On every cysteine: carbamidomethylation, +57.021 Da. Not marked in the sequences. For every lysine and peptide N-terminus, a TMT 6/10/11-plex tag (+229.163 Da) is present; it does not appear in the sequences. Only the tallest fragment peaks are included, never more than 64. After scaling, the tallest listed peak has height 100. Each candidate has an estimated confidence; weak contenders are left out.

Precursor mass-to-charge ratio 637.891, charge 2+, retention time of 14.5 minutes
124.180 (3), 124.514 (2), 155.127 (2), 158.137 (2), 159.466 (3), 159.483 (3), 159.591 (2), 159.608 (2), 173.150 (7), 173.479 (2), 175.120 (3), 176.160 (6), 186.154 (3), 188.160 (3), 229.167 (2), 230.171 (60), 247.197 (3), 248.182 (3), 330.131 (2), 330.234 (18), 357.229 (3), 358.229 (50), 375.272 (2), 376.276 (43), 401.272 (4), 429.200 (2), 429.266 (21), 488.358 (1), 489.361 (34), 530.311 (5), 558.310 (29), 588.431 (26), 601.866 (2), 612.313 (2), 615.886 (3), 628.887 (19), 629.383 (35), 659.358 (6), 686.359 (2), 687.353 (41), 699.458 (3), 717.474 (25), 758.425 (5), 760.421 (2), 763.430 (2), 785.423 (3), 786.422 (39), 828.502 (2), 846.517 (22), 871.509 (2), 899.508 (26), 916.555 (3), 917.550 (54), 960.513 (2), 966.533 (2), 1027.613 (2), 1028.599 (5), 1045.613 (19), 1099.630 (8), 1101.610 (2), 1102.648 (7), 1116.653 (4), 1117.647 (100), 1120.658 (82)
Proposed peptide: QAEEVLK [99%]
Molecular formula: C51[13C]8H101N11[15N]2O17; Bond coverage: 6 of 6; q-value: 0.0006; From protein: Cyanobacterial aminoacyl-tRNA synthetase CAAD domain-containing protein (CHLRE_10g433950v5, A8IAW5)
Ions assigned: 230.171 intact tag | 330.131 int(AEE) | 330.234 a1+ | 358.229 b1+ | 376.276 y1+ | 401.272 a2+ | 429.200 int(AEEV) | 429.266 b2+ | 489.361 y2+ | 530.311 a3+ | 558.310 b3+ | 588.431 y3+ | 628.887 p-H2O++ | 629.383 p-NH3++ | 659.358 a4+ | 687.353 b4+ | 699.458 y4-H2O+ | 717.474 y4+ | 758.425 a5+ | 786.422 b5+ | 828.502 y5-H2O+ | 846.517 y5+ | 871.509 a6+ | 899.508 b6+ | 917.550 y6+

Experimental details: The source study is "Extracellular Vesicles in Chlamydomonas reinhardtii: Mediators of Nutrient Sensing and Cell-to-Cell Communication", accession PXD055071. The sample originates from Chlamydomonas reinhardtii. Conditions of this sample: material: extracellular vesicles from culture medium. For digestion, trypsin was used. Instrument: Orbitrap Fusion, HCD.